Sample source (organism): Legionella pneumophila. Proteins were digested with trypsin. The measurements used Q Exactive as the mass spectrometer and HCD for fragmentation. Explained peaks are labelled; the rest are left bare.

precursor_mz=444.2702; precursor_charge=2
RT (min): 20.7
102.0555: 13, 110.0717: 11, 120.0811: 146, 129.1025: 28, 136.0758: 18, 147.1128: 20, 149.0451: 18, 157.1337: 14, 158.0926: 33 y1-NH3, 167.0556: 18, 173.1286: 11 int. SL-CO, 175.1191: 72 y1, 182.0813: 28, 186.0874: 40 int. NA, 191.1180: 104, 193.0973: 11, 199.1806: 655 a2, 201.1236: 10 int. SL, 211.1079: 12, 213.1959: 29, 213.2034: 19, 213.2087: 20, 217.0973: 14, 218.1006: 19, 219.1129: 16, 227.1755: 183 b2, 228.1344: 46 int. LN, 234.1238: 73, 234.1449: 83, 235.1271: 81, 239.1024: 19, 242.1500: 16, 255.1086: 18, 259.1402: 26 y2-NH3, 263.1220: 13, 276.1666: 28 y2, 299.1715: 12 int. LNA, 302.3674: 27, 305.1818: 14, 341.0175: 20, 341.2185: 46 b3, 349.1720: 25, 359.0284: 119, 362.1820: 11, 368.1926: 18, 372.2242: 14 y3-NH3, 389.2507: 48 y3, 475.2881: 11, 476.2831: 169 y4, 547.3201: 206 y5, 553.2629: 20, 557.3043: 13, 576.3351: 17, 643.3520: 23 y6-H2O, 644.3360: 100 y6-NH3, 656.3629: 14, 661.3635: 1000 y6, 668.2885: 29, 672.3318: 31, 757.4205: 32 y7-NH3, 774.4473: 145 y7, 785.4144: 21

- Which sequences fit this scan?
  1) LLNASLTR [confident]

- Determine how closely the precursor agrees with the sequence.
  Since the calculated m/z is 444.2691, the error works out to +2.5 ppm.

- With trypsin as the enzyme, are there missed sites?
  No missed cleavages.